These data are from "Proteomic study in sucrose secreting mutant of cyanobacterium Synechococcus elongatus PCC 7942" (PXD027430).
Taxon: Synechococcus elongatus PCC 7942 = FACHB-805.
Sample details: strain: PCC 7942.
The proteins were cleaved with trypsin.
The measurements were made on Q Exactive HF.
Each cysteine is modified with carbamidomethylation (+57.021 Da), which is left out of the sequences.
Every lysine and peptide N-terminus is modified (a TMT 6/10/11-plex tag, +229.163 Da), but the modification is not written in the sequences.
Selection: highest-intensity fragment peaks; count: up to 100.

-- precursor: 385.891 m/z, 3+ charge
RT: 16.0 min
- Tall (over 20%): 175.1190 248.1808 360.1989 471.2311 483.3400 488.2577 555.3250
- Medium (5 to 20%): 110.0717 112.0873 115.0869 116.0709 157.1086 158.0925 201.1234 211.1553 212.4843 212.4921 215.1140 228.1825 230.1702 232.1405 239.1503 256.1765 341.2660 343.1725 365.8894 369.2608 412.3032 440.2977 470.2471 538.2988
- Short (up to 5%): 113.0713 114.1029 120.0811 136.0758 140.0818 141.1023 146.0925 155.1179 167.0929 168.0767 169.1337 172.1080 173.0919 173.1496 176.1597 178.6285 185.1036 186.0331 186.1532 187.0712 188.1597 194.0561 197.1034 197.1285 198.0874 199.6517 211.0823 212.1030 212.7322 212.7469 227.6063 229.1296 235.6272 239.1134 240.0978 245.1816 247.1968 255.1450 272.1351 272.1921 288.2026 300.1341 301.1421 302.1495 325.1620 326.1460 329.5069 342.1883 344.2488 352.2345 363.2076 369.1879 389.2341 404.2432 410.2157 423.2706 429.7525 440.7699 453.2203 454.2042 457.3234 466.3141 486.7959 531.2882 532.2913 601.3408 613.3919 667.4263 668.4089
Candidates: {"DLPSPIER": "40%"}
Measured neutral mass: 1154.651 Da
Fragment assignments:
m/z 112.0873: Imm-R-NH3
m/z 157.1086: y1-H2O
m/z 158.0925: y1-NH3
m/z 175.1190: y1
m/z 230.1702: intact tag
m/z 555.3250: b3
m/z 601.3408: y5